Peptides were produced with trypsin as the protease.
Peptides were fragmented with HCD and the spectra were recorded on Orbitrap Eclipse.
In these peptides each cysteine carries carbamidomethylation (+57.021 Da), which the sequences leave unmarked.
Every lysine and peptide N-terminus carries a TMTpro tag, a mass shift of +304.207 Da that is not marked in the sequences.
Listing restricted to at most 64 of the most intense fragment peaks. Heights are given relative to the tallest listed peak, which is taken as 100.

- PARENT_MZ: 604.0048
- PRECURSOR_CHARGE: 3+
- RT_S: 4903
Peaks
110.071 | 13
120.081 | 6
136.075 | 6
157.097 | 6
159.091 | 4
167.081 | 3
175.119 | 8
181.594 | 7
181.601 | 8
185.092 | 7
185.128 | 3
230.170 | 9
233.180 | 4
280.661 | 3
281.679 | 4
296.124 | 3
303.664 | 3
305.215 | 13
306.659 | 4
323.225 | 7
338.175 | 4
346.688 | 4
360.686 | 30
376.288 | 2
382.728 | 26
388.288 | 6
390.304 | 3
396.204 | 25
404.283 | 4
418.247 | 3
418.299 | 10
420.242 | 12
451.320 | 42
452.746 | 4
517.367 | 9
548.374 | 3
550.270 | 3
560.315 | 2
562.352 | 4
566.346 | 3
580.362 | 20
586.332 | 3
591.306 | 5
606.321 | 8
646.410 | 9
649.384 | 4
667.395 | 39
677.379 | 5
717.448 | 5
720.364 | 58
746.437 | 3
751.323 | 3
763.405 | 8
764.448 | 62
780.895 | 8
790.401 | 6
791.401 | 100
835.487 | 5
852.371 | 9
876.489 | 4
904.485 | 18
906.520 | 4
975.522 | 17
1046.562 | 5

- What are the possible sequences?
  1. S[+27.9949]WNALAAPSEK (fairly confident, 90%)

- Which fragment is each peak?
  int PS-CO	157.097
imm W	159.091
int PS-H2O	167.081
int PS	185.092
int AL	185.128
y2-H2O++	281.679
cleaved tag	305.215
y4++	382.728
y5++	418.247
b1	420.242
y1	451.320
y2-H2O	562.352
y2	580.362
b2	606.321
y3-H2O	649.384
y3	667.395
b3	720.364
y4-H2O	746.437
a4	763.405
y4	764.448
b4	791.401
y5	835.487
a5	876.489
b5	904.485
y6	906.520
b6	975.522
b7	1046.562

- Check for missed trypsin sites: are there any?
  Missed sites: 0.

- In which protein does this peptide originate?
  Cytoplasmic aconitate hydratase (Aco1, P28271), residues 622 to 632.

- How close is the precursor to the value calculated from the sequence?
  From the calculated m/z, 604.0045, an error of +0.4 ppm follows.